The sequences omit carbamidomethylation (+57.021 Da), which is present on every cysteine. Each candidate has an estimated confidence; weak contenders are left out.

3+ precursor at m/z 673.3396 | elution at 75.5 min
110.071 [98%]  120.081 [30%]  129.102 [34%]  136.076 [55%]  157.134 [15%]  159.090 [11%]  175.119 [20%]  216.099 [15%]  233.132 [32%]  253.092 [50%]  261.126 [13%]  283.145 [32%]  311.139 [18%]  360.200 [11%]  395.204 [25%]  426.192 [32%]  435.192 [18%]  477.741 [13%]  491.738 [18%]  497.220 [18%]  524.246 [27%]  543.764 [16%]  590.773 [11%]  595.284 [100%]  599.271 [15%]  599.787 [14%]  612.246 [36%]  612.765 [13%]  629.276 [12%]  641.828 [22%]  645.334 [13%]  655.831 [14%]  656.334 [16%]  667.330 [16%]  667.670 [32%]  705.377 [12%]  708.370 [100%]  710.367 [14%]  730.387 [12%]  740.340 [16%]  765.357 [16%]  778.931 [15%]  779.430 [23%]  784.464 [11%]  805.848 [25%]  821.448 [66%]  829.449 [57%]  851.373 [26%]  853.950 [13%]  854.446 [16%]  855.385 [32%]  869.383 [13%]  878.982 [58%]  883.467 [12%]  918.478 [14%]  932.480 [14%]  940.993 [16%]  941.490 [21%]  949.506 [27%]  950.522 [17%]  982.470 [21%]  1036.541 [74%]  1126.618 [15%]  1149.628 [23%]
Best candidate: HDMLDKEISQLIAEGYR [0.99]
Calculated monoisotopic mass: 2016.9939 Da | Share of listed intensity explained: 59% | Bond coverage: 13 of 16 | Source protein: DNA repair protein SWI5 homolog (Swi5, Q8K3D3) | Neutral mass: 2016.997 Da | Order not fixed by the main ion series: H1-D2, M3-L4, G15-Y16
Fragment ions:
- y5, 595.284
- y6, 708.370
- H immonium, 110.071
- y9, 1036.541
- y7, 821.448
- Y immonium, 136.076
- b2, 253.092
- b5, 612.246
- p-NH3+++, 667.670
- b7-H2O++, 426.192
- y4, 524.246
- y8, 949.506
- b7-H2O, 851.373
- y3, 395.204
- y10, 1149.628
- b8, 982.470
- y1, 175.119
- b8++, 491.738
- b4, 497.220
- b7++, 435.192
- b11++ isotope, 656.334
- b6, 740.340
- p-H2O+++, 667.330
- SQ internal, 216.099
- b11++, 655.831
- y8-NH3, 932.480
- b7, 869.383
- y15++, 883.467
- b10-NH3++, 590.773

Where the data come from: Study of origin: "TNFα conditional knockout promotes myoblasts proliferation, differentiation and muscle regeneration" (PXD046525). Sampled organism(s): Mus musculus. Recorded for this sample: material: primary myoblasts; genotype: floxed control (Tnf flox); time: 2 days differentiation; extract: cytoplasmic protein fraction. Enzyme used for proteolysis: trypsin. Acquisition: HCD on Orbitrap Exploris 480.